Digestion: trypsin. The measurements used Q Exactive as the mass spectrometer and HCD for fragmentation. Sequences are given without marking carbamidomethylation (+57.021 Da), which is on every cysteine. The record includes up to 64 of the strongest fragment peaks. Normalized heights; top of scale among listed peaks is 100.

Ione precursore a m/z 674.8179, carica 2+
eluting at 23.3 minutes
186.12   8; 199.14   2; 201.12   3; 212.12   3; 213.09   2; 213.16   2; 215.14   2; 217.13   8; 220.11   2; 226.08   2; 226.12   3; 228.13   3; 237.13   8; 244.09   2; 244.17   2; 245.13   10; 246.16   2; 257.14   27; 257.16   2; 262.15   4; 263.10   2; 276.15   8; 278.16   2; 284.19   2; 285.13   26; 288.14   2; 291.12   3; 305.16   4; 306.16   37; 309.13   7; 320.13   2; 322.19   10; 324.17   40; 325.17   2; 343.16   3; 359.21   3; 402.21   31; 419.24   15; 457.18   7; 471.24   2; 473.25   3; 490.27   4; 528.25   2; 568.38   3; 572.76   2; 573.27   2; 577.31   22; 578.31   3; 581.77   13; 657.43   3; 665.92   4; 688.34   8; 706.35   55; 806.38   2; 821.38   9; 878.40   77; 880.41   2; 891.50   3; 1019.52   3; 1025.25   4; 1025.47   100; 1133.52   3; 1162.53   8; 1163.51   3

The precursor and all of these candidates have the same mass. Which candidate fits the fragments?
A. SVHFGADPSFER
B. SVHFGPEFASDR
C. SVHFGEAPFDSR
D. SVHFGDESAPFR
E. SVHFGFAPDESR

Pick D, SVHFGDESAPFR. Looking at matched b and y ions, we get 8 for A, 8 for B, 9 for C, 13 for D and 9 for E.

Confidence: 0.99
Identified fragments: 1025.47 = y(9) | 878.40 = y(8) | 706.35 = y(6) | 324.17 = b(3) | 306.16 = b(3)-H2O | 402.21 = y(3)-NH3 | 257.14 = internal-HF-CO | 285.13 = internal-HF | 577.31 = y(5) | 419.24 = y(3) | 581.77 = y(10)++ | 245.13 = internal-PF | 322.19 = y(2) | 821.38 = y(7) | 1162.53 = y(10) | 217.13 = internal-PF-CO | 237.13 = internal-VH | 688.34 = y(6)-H2O | 457.18 = internal-HFGD | 305.16 = y(2)-NH3 | 490.27 = y(4) | 473.25 = y(4)-NH3 | 471.24 = b(4) | 528.25 = b(5) | 573.27 = y(10)-H2O++ isotope | 572.76 = y(10)-H2O++ | 320.13 = internal-FGD